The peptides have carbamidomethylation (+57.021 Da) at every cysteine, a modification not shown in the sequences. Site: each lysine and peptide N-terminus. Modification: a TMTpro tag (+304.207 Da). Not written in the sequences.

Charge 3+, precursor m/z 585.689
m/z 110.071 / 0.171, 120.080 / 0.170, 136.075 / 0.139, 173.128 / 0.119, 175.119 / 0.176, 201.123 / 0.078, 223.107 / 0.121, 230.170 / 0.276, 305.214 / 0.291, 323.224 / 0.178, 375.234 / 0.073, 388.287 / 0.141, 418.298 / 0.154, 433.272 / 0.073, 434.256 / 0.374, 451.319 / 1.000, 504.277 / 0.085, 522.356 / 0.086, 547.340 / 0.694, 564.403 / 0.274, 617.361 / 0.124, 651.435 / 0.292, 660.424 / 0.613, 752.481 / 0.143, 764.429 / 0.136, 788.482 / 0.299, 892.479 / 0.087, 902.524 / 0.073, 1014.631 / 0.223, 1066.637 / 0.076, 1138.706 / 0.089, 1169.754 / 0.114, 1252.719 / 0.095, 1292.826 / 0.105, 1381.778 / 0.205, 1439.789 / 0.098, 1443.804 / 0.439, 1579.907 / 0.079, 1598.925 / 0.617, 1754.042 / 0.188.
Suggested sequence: EILQNTTSLK
Confidence in the match: 99%
Chemical formula: C65[13C]14H137N15[15N]4O24
Theoretical neutral mass: 1754.0435 Da
Explained intensity: 48%
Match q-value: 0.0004
Protein match: Small subunit processome component 20 homolog (Utp20, Q5XG71)
Protein positions: 1986-1995
Taxon: Mus musculus
Peak identities:
173.128  int. SL-CO
201.123  int. SL
305.214  cleaved tag
434.256  b1
451.319  y1
547.340  b2
564.403  y2
651.435  y3
660.424  b3
752.481  y4
788.482  b4
902.524  b5

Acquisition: This sample is of Mus musculus origin. The proteins underwent trypsin digestion. Acquisition was done on Orbitrap Fusion Lumos.